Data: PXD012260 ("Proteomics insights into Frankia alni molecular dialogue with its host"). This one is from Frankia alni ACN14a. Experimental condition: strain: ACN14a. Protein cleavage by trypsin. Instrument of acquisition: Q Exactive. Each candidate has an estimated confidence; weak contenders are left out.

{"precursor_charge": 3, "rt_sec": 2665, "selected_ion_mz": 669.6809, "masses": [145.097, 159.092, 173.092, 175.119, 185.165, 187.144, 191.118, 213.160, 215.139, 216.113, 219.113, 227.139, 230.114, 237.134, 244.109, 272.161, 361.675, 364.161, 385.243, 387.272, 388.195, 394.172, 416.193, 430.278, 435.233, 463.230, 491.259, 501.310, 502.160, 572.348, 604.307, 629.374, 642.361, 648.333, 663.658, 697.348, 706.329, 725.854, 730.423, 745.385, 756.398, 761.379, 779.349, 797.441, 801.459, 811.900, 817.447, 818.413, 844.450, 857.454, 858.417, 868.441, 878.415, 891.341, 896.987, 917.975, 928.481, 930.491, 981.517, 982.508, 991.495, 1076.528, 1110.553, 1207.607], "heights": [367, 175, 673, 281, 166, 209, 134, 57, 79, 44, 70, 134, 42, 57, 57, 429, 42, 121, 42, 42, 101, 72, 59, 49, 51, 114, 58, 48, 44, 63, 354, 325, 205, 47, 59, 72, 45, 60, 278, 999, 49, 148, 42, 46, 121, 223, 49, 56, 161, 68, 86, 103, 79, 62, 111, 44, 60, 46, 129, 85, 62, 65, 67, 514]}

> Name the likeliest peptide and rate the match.
TAVITAGWPEHVPGTTVDR
Confidence: almost certain, 99%
Next best: none found

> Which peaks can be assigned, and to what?
a2 145.097 | W immonium 159.092 | b2 173.092 | y1 175.119 | VI-CO internal 185.165 | IT-CO internal 187.144 | VI internal 213.160 | IT internal 215.139 | GW-CO internal 216.113 | TAG internal 230.114 | HV internal 237.134 | GW internal 244.109 | b3 272.161 | PEH internal 364.161 | b4 385.243 | TAGW internal 416.193 | PEHV internal 463.230 | y9²⁺ 491.259 | y11²⁺ 604.307 | y6 648.333 | y12²⁺ 697.348 | y13²⁺ 725.854 | y7 745.385 | y14²⁺ 761.379 | y15²⁺ 811.900 | y8 844.450 | y16²⁺ 868.441 | y17²⁺ 917.975 | y9 981.517 | y10 1110.553 | y11 1207.607

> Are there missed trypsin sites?
No site was missed.

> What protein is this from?
3-ketoacyl-CoA thiolase (Thiolase I, acetyl-CoA transferase), in complex with FadB (fadA, Q0REJ4), residues 56 to 74.